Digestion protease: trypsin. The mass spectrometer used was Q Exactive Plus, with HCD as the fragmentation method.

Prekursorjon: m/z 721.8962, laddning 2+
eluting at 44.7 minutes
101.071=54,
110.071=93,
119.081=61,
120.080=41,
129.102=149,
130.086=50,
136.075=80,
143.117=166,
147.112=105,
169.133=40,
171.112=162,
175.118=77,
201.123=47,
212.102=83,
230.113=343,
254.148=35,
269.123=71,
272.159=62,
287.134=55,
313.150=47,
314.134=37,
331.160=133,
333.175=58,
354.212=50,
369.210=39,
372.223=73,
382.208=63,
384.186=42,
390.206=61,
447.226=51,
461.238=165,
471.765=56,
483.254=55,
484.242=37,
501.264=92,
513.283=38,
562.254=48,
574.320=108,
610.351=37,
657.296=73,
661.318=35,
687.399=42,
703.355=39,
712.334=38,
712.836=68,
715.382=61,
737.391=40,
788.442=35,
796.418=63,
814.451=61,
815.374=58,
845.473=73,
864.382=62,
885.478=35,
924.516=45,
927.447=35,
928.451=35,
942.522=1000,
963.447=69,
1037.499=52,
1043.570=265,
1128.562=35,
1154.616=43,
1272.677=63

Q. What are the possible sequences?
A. AVTQTPGTIIQADK
Confidence in the match: 99%
Close rivals: none found

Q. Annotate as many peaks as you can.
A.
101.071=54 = imm. Q,
110.071=93 = unassigned,
119.081=61 = unassigned,
120.080=41 = unassigned,
129.102=149 = y1-H2O,
130.086=50 = y1-NH3,
136.075=80 = unassigned,
143.117=166 = a2,
147.112=105 = y1,
169.133=40 = unassigned,
171.112=162 = b2,
175.118=77 = unassigned,
201.123=47 = int. VT,
212.102=83 = int. TQ-H2O,
230.113=343 = int. TQ,
254.148=35 = b3-H2O,
269.123=71 = unassigned,
272.159=62 = b3,
287.134=55 = unassigned,
313.150=47 = int. TQT-H2O,
314.134=37 = unassigned,
331.160=133 = int. TQT,
333.175=58 = y3,
354.212=50 = unassigned,
369.210=39 = int. PGTI,
372.223=73 = unassigned,
382.208=63 = b4-H2O,
384.186=42 = int. QTPG,
390.206=61 = unassigned,
447.226=51 = unassigned,
461.238=165 = y4,
471.765=56 = y9^2,
483.254=55 = b5-H2O,
484.242=37 = b5-NH3,
501.264=92 = b5,
513.283=38 = y10-H2O^2,
562.254=48 = unassigned,
574.320=108 = y5,
610.351=37 = int. PGTIIQ,
657.296=73 = unassigned,
661.318=35 = unassigned,
687.399=42 = y6,
703.355=39 = unassigned,
712.334=38 = unassigned,
712.836=68 = unassigned,
715.382=61 = unassigned,
737.391=40 = unassigned,
788.442=35 = y7,
796.418=63 = unassigned,
814.451=61 = unassigned,
815.374=58 = unassigned,
845.473=73 = y8,
864.382=62 = unassigned,
885.478=35 = unassigned,
924.516=45 = y9-H2O,
927.447=35 = unassigned,
928.451=35 = unassigned,
942.522=1000 = y9,
963.447=69 = unassigned,
1037.499=52 = unassigned,
1043.570=265 = y10,
1128.562=35 = unassigned,
1154.616=43 = unassigned,
1272.677=63 = y12

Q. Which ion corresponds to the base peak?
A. You are looking at y9 at m/z 942.522, which corresponds to the last 9 residues (PGTIIQADK), charge 1+.